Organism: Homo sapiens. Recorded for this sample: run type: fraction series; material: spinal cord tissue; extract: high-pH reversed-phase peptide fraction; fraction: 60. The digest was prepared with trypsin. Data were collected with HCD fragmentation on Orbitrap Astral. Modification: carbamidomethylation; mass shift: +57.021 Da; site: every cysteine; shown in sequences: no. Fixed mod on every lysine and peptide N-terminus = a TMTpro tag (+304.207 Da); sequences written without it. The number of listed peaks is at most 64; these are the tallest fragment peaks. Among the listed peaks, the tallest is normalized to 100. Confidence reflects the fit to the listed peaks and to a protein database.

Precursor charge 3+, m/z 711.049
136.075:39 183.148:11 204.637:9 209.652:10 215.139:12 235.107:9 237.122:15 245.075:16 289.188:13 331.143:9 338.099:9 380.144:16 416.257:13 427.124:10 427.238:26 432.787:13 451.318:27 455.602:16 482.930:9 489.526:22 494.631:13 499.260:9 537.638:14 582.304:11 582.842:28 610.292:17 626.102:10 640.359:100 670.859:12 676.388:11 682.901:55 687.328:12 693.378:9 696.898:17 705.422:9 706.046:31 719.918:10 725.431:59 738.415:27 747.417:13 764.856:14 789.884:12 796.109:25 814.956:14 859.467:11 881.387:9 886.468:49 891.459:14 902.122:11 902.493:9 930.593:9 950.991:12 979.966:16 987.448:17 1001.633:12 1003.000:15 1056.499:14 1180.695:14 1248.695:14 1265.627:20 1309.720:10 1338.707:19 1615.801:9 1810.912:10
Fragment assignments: 136.075 imm(Y), 380.144 internal-TYD, 582.842 b7(2+), 640.359 b8(2+), 696.898 b9(2+), 738.415 b10-H2O(2+), 747.417 b10(2+), 886.468 b12(2+), 950.991 b13(2+)
Proposed sequence: RIPIHNEDITYDELV (prob. 75%); or another sequence or form (prob. 25%)